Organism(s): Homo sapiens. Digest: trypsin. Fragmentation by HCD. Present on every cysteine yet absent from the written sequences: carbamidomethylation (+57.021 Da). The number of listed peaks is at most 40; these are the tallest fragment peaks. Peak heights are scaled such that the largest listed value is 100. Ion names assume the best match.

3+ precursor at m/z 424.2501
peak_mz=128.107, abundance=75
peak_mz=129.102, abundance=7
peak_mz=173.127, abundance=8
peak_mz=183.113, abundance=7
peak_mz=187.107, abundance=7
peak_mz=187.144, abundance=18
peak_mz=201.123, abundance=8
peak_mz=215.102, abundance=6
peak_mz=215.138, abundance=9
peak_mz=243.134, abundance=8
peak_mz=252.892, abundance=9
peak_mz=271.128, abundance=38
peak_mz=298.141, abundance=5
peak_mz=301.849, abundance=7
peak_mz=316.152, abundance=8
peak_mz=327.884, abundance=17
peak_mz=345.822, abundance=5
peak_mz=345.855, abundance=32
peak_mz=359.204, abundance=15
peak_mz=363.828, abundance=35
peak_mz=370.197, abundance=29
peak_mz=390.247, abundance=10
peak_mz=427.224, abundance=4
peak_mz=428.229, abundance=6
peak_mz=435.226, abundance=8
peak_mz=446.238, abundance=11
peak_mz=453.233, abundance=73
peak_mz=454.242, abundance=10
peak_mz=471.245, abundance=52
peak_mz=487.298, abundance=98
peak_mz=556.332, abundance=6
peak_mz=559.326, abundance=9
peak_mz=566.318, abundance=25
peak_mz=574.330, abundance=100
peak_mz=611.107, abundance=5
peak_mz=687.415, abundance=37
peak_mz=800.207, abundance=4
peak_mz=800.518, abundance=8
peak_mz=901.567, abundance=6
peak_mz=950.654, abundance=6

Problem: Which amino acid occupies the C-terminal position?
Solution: Residue: lysine (K).

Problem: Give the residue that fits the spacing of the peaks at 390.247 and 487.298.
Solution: Observed difference: 97.051. Matching residue: proline (P). Residue mass: 97.053.

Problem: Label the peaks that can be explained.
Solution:
574.330	y5
487.298	y4
128.107	a1
453.233	b4-18
471.245	b4
271.128	b2
687.415	y6
370.197	b3
566.318	b5-18
187.144	internal TI-28
390.247	y3
215.138	internal TI
316.152	internal DVT
201.123	internal VT
173.127	internal VT-28
243.134	a2
187.107	internal DV-28
129.102	y1-18
183.113	internal VT-18
215.102	internal DV
298.141	internal DVT-18

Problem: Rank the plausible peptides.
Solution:
1. [+42.0106]-LDVTILSPSRK (confidence 99%)

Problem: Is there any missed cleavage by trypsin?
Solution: 1 (after R10).

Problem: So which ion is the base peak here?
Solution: The ion y5 accounts for m/z 574.330: the last 5 residues (SPSRK), charge 1+.

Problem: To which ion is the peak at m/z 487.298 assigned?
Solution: The peak at m/z 487.298 is assigned to y4, which represents the last 4 residues (PSRK), charge 1+.